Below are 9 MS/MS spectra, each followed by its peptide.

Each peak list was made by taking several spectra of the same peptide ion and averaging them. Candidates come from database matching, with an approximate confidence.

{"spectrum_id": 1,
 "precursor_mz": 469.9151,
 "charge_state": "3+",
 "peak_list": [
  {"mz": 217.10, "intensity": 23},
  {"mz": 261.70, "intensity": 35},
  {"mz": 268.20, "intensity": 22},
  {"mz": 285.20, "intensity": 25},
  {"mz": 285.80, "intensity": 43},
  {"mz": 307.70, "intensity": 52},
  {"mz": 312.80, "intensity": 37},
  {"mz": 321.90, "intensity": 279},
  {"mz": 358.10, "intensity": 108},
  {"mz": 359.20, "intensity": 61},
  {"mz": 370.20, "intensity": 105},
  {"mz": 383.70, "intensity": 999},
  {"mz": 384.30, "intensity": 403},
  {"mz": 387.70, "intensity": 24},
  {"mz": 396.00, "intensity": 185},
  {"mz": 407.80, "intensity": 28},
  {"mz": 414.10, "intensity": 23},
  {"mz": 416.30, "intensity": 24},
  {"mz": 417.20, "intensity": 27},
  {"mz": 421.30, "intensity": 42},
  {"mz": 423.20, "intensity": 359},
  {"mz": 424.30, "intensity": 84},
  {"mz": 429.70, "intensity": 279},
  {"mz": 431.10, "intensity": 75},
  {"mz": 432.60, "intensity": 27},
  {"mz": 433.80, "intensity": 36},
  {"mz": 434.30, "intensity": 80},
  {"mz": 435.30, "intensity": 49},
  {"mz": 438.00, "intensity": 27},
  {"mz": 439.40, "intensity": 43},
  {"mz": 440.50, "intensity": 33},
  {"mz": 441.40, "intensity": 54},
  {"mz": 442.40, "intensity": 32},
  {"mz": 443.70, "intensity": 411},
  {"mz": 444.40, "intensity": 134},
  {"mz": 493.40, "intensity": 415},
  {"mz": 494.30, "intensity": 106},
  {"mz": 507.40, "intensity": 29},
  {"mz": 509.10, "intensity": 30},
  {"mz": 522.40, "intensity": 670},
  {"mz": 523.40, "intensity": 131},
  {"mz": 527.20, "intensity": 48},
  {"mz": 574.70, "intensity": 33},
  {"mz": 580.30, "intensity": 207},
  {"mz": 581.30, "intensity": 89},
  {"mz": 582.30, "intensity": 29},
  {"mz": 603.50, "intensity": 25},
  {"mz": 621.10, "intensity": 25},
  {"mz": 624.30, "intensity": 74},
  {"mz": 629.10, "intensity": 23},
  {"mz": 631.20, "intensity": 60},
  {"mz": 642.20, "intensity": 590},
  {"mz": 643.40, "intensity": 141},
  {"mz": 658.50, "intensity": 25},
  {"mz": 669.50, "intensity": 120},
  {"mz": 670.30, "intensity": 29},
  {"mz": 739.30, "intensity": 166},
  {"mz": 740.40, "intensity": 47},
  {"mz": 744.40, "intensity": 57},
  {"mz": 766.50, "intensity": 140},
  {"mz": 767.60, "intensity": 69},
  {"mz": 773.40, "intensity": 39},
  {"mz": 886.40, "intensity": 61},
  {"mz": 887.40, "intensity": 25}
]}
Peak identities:
| m/z | ion |
|---|---|
| 423.20 | y3+ |
| 522.40 | y4+ |
| 669.50 | y5+ |
| 766.50 | y6+ |
| 383.70 | y6++ |
| 441.40 | y7++ |
| 285.20 | b2+ |
| 414.10 | b3+ |
| 527.20 | b4+ |
| 642.20 | b5+ |
| 321.90 | b5++ |
| 739.30 | b6+ |
| 370.20 | b6++ |
| 886.40 | b7+ |
| 443.70 | b7++ |
| 493.40 | b8++ |
| 424.30 | y3+ isotope |
| 523.40 | y4+ isotope |
| 740.40 | b6+ isotope |
| 767.60 | y6+ isotope |
| 887.40 | b7+ isotope |
Best candidate: FHELDPFVYIK
Reliability: near certain, 99%
Chemical formula: C70H98N14O17
Intensity explained: 62%
Protein match: Multisite-specific tRNA:(cytosine-C(5))-methyltransferase trm4a (trm4a, Q9HGQ2)
Stretches of unproven order: F1-H2, Y9-K11

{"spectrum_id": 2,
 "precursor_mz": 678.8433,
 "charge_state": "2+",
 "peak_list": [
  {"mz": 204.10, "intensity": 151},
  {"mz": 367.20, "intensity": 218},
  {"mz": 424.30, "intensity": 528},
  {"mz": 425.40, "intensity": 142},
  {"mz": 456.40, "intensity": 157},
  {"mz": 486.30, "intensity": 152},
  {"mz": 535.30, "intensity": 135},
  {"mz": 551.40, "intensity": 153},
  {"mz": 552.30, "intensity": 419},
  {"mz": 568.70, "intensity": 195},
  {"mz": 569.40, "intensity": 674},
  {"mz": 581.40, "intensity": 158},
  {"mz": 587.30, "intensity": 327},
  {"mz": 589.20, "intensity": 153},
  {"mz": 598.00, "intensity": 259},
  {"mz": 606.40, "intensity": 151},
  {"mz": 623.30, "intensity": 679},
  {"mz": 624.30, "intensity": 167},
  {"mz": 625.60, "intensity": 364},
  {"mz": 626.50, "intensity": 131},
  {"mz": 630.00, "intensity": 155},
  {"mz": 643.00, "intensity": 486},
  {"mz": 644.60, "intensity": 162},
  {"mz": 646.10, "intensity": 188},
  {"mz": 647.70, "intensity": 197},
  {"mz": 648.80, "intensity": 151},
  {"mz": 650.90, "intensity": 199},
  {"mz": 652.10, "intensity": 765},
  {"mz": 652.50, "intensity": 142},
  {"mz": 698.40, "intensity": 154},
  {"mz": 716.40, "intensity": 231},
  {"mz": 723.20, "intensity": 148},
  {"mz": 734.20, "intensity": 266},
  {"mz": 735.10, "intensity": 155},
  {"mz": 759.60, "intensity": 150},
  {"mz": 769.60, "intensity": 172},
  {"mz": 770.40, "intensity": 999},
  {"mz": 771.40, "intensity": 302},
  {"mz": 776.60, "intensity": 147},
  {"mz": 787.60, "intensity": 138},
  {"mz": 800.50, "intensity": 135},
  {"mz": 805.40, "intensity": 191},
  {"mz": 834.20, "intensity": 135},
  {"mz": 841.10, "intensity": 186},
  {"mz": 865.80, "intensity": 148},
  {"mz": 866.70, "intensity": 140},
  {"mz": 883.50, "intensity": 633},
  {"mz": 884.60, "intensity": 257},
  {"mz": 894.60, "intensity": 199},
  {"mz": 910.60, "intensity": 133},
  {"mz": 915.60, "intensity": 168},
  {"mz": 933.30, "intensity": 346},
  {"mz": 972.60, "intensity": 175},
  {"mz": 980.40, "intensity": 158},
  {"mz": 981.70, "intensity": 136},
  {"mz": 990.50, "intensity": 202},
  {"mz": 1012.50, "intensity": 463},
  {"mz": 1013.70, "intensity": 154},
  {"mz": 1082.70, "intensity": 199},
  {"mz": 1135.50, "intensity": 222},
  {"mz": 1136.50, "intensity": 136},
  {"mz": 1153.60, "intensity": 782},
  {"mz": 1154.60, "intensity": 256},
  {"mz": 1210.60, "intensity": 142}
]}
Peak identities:
| m/z | ion |
|---|---|
| 367.20 | y3+ |
| 424.30 | y4+ |
| 552.30 | y5+ |
| 623.30 | y6+ |
| 770.40 | y7+ |
| 883.50 | y8+ |
| 1012.50 | y9+ |
| 587.30 | b6+ |
| 805.40 | b8+ |
| 990.50 | b10+ |
| 1153.60 | b11+ |
| 1210.60 | b12+ |
| 535.30 | y5-NH3+ |
| 716.40 | b7-H2O+ |
| 1135.50 | b11-H2O+ |
| 204.10 | y2+ or a3+ |
| 425.40 | y4+ isotope |
| 624.30 | y6+ isotope |
| 771.40 | y7+ isotope |
| 884.60 | y8+ isotope |
| 1154.60 | b11+ isotope |
Best candidate: GSSIELFAQGYGK
Reliability: near certain, 99%
Chemical formula: C61H93N15O20
Intensity explained: 46%
Protein match: Signal recognition particle receptor subunit alpha homolog (srp101, O43032)
Stretches of unproven order: G1-I4

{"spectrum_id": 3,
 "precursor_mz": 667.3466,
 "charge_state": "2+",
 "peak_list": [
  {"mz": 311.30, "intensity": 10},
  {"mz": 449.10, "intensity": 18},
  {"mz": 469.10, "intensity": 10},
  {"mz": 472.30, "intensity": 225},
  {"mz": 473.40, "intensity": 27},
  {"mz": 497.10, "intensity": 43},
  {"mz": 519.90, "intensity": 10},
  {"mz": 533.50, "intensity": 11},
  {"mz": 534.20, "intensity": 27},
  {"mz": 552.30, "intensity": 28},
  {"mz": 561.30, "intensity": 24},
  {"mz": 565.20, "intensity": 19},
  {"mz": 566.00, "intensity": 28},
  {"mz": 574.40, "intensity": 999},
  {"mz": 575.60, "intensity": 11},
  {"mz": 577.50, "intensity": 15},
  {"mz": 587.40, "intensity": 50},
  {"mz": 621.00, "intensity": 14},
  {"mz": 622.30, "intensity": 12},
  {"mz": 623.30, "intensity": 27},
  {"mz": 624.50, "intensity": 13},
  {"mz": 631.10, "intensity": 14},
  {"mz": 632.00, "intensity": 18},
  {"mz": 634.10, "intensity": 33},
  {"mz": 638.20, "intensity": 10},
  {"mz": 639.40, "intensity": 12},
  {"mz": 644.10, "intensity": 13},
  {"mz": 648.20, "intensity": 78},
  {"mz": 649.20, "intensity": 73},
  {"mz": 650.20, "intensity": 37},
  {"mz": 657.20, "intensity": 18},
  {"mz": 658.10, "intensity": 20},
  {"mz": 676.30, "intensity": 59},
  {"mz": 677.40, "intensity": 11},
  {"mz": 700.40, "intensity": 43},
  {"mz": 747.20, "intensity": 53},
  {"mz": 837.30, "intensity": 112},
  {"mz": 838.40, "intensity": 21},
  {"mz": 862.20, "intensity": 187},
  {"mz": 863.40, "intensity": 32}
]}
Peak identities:
| m/z | ion |
|---|---|
| 472.30 | y4+ |
| 587.40 | y5+ |
| 700.40 | y6+ |
| 837.30 | y7+ |
| 574.40 | y10++ |
| 497.10 | b5+ |
| 634.10 | b6+ |
| 747.20 | b7+ |
| 862.20 | b8+ |
| 473.40 | y4+ isotope |
| 838.40 | y7+ isotope |
Best candidate: ADPNVHIDPTVR
Reliability: near certain, 99%
Chemical formula: C57H92N18O19
Intensity explained: 73%
Protein match: NADH dehydrogenase [ubiquinone] 1 alpha subcomplex subunit 4 homolog (SPCC417.16, G2TRT6)
Stretches of unproven order: A1-D2, P3-V5, P9-R12

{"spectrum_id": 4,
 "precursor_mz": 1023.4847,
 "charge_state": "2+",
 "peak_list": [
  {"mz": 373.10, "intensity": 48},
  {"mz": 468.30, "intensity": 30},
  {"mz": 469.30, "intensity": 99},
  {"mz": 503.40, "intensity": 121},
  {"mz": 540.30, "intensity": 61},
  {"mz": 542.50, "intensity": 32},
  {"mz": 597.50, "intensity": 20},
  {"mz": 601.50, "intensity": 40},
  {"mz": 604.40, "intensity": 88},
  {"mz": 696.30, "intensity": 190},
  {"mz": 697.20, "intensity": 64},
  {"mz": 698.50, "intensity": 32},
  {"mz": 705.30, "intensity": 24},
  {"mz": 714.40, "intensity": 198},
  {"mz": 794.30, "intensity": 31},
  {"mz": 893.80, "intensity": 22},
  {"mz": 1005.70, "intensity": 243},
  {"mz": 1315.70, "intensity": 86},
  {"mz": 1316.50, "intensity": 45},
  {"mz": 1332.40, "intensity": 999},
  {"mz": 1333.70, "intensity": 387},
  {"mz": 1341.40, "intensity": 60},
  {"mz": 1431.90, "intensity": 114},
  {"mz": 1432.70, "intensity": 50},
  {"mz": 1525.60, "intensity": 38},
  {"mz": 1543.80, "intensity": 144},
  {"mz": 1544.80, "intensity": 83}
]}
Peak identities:
| m/z | ion |
|---|---|
| 503.40 | y5+ |
| 604.40 | y6+ |
| 705.30 | y7+ |
| 1332.40 | y13+ |
| 1431.90 | y14+ |
| 714.40 | b6+ |
| 1543.80 | b14+ |
| 1315.70 | y13-NH3+ |
| 469.30 | b4-H2O+ |
| 597.50 | b5-H2O+ |
| 696.30 | b6-H2O+ |
| 794.30 | b7-NH3+ |
| 1525.60 | b14-H2O+ |
| 697.20 | b6-H2O+ isotope |
| 1316.50 | y13-NH3+ isotope |
| 1544.80 | b14+ isotope |
Best candidate: EIDEQVPSQSNNTTPTSAK
Reliability: very likely, 90%
Chemical formula: C83H136N24O36
Intensity explained: 70%
Protein match: Exodeoxyribonuclease 1 (exo1, P53695)
Stretches of unproven order: E1-Q5, P7-N12, P15-K19

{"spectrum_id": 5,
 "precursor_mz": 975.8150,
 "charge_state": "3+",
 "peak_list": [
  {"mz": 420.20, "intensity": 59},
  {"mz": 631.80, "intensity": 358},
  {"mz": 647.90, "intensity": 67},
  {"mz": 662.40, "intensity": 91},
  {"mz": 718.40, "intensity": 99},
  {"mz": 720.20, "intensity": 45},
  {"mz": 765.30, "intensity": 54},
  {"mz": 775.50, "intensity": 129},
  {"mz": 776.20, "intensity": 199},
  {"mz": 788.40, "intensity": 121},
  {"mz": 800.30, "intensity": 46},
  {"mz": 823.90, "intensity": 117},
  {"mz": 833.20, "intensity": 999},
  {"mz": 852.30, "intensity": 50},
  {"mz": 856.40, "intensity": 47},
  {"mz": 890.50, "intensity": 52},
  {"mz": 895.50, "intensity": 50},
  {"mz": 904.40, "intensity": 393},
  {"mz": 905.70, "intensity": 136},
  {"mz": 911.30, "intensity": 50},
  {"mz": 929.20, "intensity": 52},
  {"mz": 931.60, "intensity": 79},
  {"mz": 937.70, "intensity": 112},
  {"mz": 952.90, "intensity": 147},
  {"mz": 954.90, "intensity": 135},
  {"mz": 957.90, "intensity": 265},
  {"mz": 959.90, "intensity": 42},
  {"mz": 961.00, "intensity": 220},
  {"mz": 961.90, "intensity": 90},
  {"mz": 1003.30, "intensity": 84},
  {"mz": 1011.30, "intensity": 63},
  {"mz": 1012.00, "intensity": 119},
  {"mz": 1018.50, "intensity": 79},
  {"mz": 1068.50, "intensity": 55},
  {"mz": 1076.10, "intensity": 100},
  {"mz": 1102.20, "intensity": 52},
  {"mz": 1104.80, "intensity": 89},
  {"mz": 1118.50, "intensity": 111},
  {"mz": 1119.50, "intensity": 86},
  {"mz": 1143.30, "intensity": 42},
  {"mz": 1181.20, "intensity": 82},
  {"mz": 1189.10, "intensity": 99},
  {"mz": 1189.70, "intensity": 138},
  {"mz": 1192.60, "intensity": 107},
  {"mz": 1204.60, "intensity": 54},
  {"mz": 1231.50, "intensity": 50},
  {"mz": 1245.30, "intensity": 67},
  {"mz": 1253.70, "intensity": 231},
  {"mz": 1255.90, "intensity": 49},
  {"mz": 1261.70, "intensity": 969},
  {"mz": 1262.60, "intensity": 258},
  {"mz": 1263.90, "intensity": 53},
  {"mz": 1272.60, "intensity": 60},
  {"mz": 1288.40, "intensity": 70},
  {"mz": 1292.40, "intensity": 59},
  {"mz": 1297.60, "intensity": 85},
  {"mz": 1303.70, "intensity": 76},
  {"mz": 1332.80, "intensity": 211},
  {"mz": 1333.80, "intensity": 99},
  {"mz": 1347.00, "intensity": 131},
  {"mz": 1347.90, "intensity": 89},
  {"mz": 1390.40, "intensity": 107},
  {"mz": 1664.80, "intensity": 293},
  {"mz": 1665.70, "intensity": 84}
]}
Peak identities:
| m/z | ion |
|---|---|
| 718.40 | y7+ |
| 1261.70 | y12+ |
| 631.80 | y12++ |
| 1332.80 | y13+ |
| 1018.50 | y20++ |
| 1076.10 | y21++ |
| 662.40 | b5+ |
| 775.50 | b6+ |
| 890.50 | b7+ |
| 1118.50 | b9+ |
| 1664.80 | b15+ |
| 833.20 | b15++ |
| 954.90 | b17++ |
| 1104.80 | b20++ |
| 1189.70 | b22++ |
| 1253.70 | b23++ |
| 1297.60 | b24++ |
| 1347.00 | b25++ |
| 1390.40 | b26++ |
| 895.50 | y18-H2O++ |
| 788.40 | b14-H2O++ |
| 823.90 | b15-H2O++ |
| 904.40 | y18++ or y9+ |
| 1119.50 | b9+ isotope |
| 1262.60 | y12+ isotope |
| 1333.80 | y13+ isotope |
| 1665.70 | b15+ isotope |
Best candidate: FHYDVIDLDPYGSAAPFLDAAVQSVSK
Reliability: near certain, 99%
Chemical formula: C135H197N31O42
Intensity explained: 65%
Protein match: tRNA (guanine(26)-N(2))-dimethyltransferase (trm1, Q9P804)
Stretches of unproven order: F1-V5, L8-D9, P10-A14, P16-F17, L18-A20, A21-V22

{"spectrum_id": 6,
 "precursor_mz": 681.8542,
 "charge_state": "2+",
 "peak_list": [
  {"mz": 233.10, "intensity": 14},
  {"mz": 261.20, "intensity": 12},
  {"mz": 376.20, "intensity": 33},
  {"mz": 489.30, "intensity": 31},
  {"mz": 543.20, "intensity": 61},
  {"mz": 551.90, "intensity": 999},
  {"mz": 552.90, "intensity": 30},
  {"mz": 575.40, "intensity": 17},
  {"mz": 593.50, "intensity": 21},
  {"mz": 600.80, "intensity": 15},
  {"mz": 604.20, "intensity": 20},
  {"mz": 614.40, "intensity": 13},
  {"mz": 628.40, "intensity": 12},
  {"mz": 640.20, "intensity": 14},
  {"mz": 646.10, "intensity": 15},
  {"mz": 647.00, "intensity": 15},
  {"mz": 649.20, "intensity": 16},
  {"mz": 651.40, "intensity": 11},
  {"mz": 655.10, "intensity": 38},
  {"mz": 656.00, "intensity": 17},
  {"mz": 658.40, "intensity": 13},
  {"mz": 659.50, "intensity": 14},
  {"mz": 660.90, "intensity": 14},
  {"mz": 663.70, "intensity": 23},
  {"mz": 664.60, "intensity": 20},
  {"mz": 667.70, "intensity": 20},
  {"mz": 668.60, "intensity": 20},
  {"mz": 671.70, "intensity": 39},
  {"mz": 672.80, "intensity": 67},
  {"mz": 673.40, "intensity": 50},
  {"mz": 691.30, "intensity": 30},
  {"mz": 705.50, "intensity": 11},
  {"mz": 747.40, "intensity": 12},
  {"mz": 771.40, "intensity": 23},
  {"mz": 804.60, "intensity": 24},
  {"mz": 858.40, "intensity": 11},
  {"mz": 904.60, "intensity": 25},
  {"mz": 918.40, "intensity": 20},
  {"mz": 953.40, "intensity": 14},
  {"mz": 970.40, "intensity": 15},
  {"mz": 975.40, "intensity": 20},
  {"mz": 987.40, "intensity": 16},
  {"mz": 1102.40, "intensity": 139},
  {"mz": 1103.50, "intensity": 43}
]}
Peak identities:
| m/z | ion |
|---|---|
| 376.20 | y3+ |
| 489.30 | y4+ |
| 604.20 | y5+ |
| 691.30 | y6+ |
| 804.60 | y7+ |
| 918.40 | y8+ |
| 1102.40 | y10+ |
| 551.90 | y10++ |
| 672.80 | parent-H2O++ |
| 1103.50 | y10+ isotope |
Best candidate: FLPSNLSDISNR
Reliability: near certain, 99%
Chemical formula: C59H95N17O20
Intensity explained: 67%
Protein match: Nucleus export protein brr6 (brr6, Q9UT30)
Stretches of unproven order: F1-L2, P3-S4, S10-R12

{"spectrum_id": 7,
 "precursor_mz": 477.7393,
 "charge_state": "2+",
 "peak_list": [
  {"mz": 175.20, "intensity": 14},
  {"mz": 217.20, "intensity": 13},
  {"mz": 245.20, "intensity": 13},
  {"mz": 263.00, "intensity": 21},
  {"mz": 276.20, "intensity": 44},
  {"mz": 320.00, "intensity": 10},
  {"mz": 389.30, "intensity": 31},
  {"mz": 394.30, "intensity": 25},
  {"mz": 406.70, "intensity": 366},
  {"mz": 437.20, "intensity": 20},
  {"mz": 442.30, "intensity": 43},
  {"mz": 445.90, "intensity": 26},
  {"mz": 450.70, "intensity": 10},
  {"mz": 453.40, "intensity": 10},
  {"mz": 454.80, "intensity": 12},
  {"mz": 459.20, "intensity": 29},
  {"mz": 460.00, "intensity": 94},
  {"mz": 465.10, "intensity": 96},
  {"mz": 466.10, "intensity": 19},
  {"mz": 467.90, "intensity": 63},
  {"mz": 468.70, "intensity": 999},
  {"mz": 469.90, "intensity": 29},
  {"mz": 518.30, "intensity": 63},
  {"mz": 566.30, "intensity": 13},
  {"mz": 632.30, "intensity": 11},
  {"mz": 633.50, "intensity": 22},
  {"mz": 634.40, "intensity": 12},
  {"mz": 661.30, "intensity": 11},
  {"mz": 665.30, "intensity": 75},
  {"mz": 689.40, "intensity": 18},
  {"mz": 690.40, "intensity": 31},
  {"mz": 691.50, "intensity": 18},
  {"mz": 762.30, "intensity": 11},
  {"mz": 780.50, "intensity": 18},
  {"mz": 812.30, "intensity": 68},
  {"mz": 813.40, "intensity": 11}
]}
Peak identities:
| m/z | ion |
|---|---|
| 276.20 | y2+ |
| 389.30 | y3+ |
| 518.30 | y4+ |
| 665.30 | y5+ |
| 812.30 | y6+ |
| 406.70 | y6++ |
| 442.30 | y7++ |
| 437.20 | b4+ |
| 468.70 | parent-H2O++ |
| 813.40 | y6+ isotope |
Best candidate: AAFM(ox)EITR
Reliability: near certain, 99%
Chemical formula: C41H67N11O13S
Intensity explained: 73%
Protein match: Putative lysine N-acyltransferase C17G9.06c (SPBC17G9.06c, Q9UUE3)
Stretches of unproven order: T7-R8

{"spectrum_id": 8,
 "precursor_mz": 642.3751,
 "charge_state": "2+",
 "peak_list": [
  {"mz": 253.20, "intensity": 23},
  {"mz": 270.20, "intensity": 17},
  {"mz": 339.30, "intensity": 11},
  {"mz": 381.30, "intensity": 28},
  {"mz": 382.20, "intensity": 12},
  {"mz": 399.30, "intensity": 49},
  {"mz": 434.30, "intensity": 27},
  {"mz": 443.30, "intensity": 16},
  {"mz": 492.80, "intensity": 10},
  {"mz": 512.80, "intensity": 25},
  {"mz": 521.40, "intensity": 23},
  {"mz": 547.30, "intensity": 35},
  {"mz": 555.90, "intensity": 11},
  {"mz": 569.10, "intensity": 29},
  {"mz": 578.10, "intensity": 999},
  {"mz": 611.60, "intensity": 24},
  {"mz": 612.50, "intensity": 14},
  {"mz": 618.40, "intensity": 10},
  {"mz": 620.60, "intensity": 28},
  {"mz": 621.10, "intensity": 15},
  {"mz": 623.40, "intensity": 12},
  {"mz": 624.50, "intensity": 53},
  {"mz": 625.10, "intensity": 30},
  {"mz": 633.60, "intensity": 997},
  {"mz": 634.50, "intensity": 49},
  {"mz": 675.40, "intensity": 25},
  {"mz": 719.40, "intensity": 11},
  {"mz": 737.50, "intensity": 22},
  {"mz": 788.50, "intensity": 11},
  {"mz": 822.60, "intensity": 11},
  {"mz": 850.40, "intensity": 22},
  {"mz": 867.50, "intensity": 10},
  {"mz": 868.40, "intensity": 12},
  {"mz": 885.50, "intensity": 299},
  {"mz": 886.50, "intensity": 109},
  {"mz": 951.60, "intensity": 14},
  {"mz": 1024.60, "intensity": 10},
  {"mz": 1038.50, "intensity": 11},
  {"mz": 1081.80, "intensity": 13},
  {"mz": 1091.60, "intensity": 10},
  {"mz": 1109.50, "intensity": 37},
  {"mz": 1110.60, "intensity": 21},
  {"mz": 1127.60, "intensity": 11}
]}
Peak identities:
| m/z | ion |
|---|---|
| 434.30 | y4+ |
| 547.30 | y5+ |
| 675.40 | y6+ |
| 885.50 | y8+ |
| 521.40 | y9++ |
| 578.10 | y10++ |
| 399.30 | b3+ |
| 737.50 | b6+ |
| 850.40 | b7+ |
| 1109.50 | b10+ |
| 381.30 | b3-H2O+ |
| 633.60 | parent-H2O++ |
| 886.50 | y8+ isotope |
| 1110.60 | b10+ isotope |
Best candidate: ELRPLQITSAR
Reliability: near certain, 99%
Chemical formula: C55H98N18O17
Intensity explained: 84%
Protein match: Small ribosomal subunit protein eS7 (rps7, Q10101)
Stretches of unproven order: P4-L5, T8-A10

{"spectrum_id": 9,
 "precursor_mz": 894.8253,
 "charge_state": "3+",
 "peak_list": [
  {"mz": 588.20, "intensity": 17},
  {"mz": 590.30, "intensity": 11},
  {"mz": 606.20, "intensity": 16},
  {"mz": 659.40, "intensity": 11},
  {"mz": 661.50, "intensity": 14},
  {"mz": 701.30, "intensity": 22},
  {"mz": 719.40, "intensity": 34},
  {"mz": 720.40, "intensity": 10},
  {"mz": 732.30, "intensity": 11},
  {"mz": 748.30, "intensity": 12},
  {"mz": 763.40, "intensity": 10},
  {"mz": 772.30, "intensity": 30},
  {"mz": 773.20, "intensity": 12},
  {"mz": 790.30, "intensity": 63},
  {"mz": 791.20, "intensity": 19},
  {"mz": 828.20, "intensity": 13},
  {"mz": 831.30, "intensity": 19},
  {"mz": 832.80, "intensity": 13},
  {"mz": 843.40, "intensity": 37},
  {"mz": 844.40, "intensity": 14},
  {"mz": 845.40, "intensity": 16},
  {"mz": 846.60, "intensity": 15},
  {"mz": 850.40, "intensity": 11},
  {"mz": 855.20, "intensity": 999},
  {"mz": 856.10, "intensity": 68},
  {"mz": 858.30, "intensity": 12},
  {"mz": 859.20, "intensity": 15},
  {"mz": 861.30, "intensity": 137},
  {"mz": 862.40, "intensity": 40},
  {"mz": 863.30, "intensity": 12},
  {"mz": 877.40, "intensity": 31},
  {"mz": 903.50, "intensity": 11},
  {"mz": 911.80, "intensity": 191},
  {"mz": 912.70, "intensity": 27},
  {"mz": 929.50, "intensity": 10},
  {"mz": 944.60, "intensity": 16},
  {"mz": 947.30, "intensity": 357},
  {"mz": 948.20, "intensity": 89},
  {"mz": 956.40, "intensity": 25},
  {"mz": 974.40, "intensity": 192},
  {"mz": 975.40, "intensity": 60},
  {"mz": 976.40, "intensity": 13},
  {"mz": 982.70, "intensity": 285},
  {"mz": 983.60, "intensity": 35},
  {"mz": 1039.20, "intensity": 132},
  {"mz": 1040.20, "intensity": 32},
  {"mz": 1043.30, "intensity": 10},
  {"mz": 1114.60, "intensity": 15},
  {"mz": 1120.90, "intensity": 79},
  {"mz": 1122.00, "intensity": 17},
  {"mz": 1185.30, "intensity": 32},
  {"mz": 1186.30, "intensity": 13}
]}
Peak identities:
| m/z | ion |
|---|---|
| 855.20 | y15++ |
| 911.80 | y16++ |
| 947.30 | y17++ |
| 982.70 | y18++ |
| 1039.20 | y19++ |
| 1185.30 | y21++ |
| 790.30 | b7+ |
| 861.30 | b8+ |
| 974.40 | b9+ |
| 701.30 | b6-H2O+ |
| 772.30 | b7-H2O+ |
| 843.40 | b8-H2O+ |
| 956.40 | b9-H2O+ |
| 773.20 | b7-H2O+ isotope |
| 791.20 | b7+ isotope |
| 844.40 | b8-H2O+ isotope |
| 862.40 | b8+ isotope |
| 975.40 | b9+ isotope |
Best candidate: EALEYLAALPQQQIAVITHSAFIR
Reliability: very likely, 90%
Chemical formula: C123H196N32O35
Intensity explained: 78%
Protein match: Probable phosphatase SPAC5H10.03 (SPAC5H10.03, Q09676)
Stretches of unproven order: E1-L3, E4-Y5, P10-R24

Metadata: Derived from Schizosaccharomyces pombe. The technique used to fragment the peptides was CID. Low-resolution MS/MS; allow 0.5 m/z on fragment masses.